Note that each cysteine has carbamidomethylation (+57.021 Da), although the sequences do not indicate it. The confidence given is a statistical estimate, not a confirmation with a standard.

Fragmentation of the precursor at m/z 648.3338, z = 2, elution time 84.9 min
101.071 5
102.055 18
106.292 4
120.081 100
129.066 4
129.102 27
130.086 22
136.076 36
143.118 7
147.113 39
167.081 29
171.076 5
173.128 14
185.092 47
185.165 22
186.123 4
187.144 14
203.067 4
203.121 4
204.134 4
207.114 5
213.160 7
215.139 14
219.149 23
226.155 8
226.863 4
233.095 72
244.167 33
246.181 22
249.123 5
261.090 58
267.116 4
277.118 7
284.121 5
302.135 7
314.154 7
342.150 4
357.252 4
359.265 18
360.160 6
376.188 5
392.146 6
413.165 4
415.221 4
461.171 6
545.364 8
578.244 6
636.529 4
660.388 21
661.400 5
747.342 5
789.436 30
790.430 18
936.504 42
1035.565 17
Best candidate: EMVFEDSVIVK
P(correct): 0.99
Calculated mass: 1294.6479 Da
Intensity explained: 67%
Cleavages seen: 8 of 10
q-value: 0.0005
Order not shown by the fragments: E1-M2, S7-V8
Matched peaks:
101.071 5 unknown
102.055 18 a1
106.292 4 unknown
120.081 100 imm. F
129.066 4 unknown
129.102 27 y1-18
130.086 22 y1-17
136.076 36 unknown
143.118 7 unknown
147.113 39 y1
167.081 29 unknown
171.076 5 unknown
173.128 14 unknown
185.092 47 unknown
185.165 22 int. VI-28
186.123 4 unknown
187.144 14 unknown
203.067 4 int. DS
203.121 4 unknown
204.134 4 unknown
207.114 5 unknown
213.160 7 int. VI
215.139 14 unknown
219.149 23 unknown
226.155 8 unknown
226.863 4 unknown
233.095 72 a2
244.167 33 unknown
246.181 22 y2
249.123 5 int. FE-28
261.090 58 b2
267.116 4 unknown
277.118 7 int. FE
284.121 5 int. DSV-18
302.135 7 int. DSV
314.154 7 unknown
342.150 4 b3-18
357.252 4 unknown
359.265 18 y3
360.160 6 b3
376.188 5 int. VFE
392.146 6 int. FED
413.165 4 unknown
415.221 4 int. DSVI
461.171 6 unknown
545.364 8 y5
578.244 6 unknown
636.529 4 unknown
660.388 21 y6
661.400 5 y6 13C
747.342 5 unknown
789.436 30 y7
790.430 18 y7 13C
936.504 42 y8
1035.565 17 y9

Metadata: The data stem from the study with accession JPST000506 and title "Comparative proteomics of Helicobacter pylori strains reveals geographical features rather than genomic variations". Bacterial cell lysates digested with trypsin, with phosphopeptide analysis; LC-MS/MS on Q Exactive and TripleTOF 5600 instruments. The sample: organism: Helicobacter pylori. Digestion protease: trypsin.